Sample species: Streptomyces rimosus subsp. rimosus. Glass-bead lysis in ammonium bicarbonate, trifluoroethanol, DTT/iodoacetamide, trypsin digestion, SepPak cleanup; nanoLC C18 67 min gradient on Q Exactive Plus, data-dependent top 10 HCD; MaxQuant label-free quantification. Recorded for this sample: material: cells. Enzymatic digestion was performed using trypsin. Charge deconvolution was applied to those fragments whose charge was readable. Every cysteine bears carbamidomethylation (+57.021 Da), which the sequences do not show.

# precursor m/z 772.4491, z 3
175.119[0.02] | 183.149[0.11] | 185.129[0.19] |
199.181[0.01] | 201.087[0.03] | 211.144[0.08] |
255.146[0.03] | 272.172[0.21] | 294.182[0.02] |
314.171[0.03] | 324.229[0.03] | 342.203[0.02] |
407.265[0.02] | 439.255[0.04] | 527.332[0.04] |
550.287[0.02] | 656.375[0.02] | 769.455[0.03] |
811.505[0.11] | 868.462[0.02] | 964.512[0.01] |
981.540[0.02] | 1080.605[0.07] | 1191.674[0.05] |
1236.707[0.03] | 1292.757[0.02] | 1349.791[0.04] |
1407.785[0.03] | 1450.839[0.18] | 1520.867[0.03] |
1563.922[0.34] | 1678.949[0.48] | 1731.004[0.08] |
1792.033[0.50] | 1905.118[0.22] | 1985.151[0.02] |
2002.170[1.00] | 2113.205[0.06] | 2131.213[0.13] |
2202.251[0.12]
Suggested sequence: LAEPLLDITIRPGDALLLEPR
Assignment confidence: confident
PTMs: none
Formula: C105H179N27O31
Calculated monoisotopic mass: 2314.3260 Da
Mass error: -0.2 ppm
Bond coverage: 14 of 20
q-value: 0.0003
Organism: Streptomyces rimosus
Order not shown by the fragments: P12-D14, A15-E19
Annotation:
| m/z | ion |
|---|---|
| 2002.170 | y18 |
| 1792.033 | y16 |
| 1678.949 | y15 |
| 1563.922 | y14 |
| 1905.118 | y17 |
| 272.172 | y2 |
| 185.129 | b2 |
| 1450.839 | y13 |
| 2131.213 | y19 |
| 2202.251 | y20 |
| 811.505 | y7 |
| 183.149 | internal PL-CO |
| 211.144 | internal PL |
| 1080.605 | y10 |
| 2113.205 | y19-H2O |
| 439.255 | internal PLLD |
| 1349.791 | y12 |
| 314.171 | b3 |
| 201.087 | internal AE |
| 255.146 | y2-NH3 |
| 324.229 | internal PLL |
| 1236.707 | y11 |
| 175.119 | y1 |
| 1985.151 | y18-NH3 |
| 342.203 | internal LLD |